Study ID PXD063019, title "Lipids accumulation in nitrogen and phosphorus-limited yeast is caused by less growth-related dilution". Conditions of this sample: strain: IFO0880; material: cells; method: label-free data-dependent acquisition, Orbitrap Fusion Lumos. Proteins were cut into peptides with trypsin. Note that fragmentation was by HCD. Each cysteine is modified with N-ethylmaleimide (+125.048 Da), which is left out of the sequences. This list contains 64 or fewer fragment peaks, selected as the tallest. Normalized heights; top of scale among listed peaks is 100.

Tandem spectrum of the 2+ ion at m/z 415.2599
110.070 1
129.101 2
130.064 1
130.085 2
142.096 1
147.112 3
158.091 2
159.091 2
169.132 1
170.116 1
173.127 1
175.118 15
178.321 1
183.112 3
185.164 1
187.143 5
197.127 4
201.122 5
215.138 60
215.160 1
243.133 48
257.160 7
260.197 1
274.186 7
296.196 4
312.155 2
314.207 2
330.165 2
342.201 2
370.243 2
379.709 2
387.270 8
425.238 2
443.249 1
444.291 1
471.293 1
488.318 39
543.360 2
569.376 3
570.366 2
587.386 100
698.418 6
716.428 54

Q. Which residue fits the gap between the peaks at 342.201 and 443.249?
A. Difference 101.048, in line with threonine (T) (residue mass 101.048).

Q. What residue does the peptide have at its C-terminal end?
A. Arginine, symbol R.

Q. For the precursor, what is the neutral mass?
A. Computed: 828.505 Da. Method: (m/z − 1.00728) × 2.

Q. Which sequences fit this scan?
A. IEVTIVR (99%)

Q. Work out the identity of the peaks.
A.
y1-NH3	158.09
int. VT-CO	173.13
y1	175.12
int. VT-H2O	183.11
int. VT	201.12
a2	215.14
b2	243.13
y2-NH3	257.16
y2	274.19
int. EVT-H2O	312.16
a3	314.21
int. EVT	330.17
b3	342.20
y3-NH3	370.24
y3	387.27
b4-H2O	425.24
b4	443.25
y4-NH3	471.29
y4	488.32
y5-H2O	569.38
y5	587.39
y6-H2O	698.42
y6	716.43

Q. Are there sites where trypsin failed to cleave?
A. No, none.

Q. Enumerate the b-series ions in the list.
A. b2, b3 and b4.